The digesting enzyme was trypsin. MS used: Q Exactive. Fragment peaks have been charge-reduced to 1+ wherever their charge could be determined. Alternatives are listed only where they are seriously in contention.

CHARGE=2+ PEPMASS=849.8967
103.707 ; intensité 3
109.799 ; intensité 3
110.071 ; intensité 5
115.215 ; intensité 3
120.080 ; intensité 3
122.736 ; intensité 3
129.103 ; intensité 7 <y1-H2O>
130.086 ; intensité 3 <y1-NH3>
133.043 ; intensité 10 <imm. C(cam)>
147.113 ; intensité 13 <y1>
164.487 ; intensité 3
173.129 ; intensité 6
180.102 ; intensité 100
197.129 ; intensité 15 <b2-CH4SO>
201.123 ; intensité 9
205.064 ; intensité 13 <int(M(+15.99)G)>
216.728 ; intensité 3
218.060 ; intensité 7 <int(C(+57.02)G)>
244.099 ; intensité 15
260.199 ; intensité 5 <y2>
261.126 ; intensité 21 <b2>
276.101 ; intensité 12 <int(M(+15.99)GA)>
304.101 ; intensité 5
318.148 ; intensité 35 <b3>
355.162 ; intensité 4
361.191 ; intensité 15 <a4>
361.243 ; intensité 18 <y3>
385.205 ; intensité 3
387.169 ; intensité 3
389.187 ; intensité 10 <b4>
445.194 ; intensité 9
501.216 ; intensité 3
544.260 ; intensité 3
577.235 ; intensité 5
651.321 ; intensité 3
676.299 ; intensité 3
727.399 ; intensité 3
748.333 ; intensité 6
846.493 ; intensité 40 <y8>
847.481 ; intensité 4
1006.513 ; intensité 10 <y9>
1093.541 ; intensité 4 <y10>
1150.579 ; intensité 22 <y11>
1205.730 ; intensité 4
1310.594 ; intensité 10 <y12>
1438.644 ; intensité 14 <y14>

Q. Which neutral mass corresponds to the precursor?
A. Computed: 1697.779 Da. Method: (m/z − 1.00728) × 2.

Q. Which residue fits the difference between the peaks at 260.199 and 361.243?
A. The gap is 101.044, which matches threonine (T), residue mass 101.048.

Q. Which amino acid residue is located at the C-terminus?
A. Lysine, i.e. K.

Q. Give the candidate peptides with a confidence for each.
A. LM(+15.99)GAC(+57.02)GSC(+57.02)PSSTITLK
Confidence: confident, 99%

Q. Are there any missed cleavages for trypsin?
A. Zero missed sites.

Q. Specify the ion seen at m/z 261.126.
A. The identity of the m/z 261.126 peak is b2: the first 2 residues (LM), charge 1+.